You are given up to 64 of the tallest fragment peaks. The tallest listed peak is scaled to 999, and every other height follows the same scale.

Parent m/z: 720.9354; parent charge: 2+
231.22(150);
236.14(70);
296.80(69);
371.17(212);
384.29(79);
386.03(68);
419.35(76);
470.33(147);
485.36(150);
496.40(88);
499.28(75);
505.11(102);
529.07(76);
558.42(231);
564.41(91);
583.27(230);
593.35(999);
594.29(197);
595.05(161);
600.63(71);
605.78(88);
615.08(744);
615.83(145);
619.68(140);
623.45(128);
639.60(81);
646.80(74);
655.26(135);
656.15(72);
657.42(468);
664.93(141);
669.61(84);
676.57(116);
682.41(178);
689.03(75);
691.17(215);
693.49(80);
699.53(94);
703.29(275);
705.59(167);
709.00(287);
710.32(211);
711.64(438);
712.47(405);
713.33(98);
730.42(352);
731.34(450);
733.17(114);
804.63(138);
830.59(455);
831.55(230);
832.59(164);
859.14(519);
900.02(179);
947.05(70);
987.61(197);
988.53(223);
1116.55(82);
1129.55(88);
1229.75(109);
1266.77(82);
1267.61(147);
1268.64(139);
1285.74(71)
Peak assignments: 593.35 (y5); 615.08 (y11^2); 830.59 (b8-18); 730.42 (y6); 558.42 (y10^2); 583.27 (b6); 831.55 (b8-18 iso1); 987.61 (y8); 594.29 (y5 iso1); 1129.55 (b11); 496.40 (y4); 1266.77 (b12); 693.49 (b7-18)
Possible sequences:
* VILGAEKHPLAHR (0.99)
Mods: none | Explained intensity: 33% | Bonds covered: 9 of 12 | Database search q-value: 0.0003 | Neutral mass: 1439.856 Da | Order taken from the database: V1-I2, G4-A5, L10-A11

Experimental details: Recorded for this sample: organism: Azotobacter chroococcum; strain: NCIMB 8003; material: cells. The peptides result from digestion with trypsin. Mass spectrometer: Orbitrap Fusion. Fragmentation method: CID. Fragment m/z values are accurate only to about 0.5.